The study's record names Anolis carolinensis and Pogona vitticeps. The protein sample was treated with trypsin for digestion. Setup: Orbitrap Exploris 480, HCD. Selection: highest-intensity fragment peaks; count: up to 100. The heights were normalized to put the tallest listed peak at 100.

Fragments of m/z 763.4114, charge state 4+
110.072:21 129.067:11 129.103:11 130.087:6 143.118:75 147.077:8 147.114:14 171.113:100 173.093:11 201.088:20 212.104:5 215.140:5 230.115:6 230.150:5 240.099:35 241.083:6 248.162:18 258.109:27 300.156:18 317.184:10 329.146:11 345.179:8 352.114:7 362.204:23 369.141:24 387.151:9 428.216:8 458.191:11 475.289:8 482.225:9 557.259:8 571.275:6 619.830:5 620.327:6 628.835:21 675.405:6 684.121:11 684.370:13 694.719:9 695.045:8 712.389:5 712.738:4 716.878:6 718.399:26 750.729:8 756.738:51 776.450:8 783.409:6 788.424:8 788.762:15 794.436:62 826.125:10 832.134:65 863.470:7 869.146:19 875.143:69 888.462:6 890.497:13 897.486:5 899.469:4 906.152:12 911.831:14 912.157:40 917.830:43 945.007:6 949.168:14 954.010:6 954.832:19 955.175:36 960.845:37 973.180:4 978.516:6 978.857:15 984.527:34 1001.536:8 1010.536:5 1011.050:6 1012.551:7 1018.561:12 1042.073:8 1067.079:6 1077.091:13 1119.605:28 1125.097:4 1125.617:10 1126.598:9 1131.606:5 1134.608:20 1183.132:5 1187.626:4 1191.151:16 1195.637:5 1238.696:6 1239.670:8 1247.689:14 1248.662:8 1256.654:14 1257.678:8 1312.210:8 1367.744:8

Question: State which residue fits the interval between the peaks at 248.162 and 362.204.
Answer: The peaks are 114.042 apart, matching asparagine (N) with residue mass 114.043.

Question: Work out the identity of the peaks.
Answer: 110.072 [immonium H], 129.103 [y1-H2O], 130.087 [y1-NH3], 143.118 [a2], 147.114 [y1], 171.113 [b2], 173.093 [y3-NH3++], 201.088 [AE internal], 212.104 [TQ-H2O internal], 230.115 [TQ internal], 230.150 [y2-H2O], 240.099 [EQ-H2O internal], 248.162 [y2], 258.109 [EQ internal], 300.156 [b3], 329.146 [AEQ internal], 345.179 [y3-NH3], 362.204 [y3], 369.141 [EQE-H2O internal], 387.151 [EQE internal], 428.216 [b4], 458.191 [AEQE internal], 475.289 [y4], 557.259 [b5], 619.830 [y11-H2O++], 620.327 [y11-NH3++], 628.835 [y11++], 675.405 [y6], 694.719 [y18+++], 718.399 [y19+++], 756.738 [y20+++], 776.450 [y7], 794.436 [y21+++], 832.134 [y22+++], 875.143 [y23+++], 890.497 [y8], 917.830 [y24+++], 960.845 [y25+++], 984.527 [y26+++], 1001.536 [y9-NH3], 1018.561 [y9], 1077.091 [y19++], 1119.605 [y10], 1134.608 [y20++], 1191.151 [y21++], 1238.696 [y22-H2O++], 1247.689 [y22++], 1256.654 [y11], 1312.210 [y23++], 1367.744 [y24-NH3++]

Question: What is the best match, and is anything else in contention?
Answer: VAEQELLDASERVQLLHTQNTSLINTK
Match probability: 99%

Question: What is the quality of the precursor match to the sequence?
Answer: The m/z should be 763.4084 in theory, so the error is +4.0 ppm.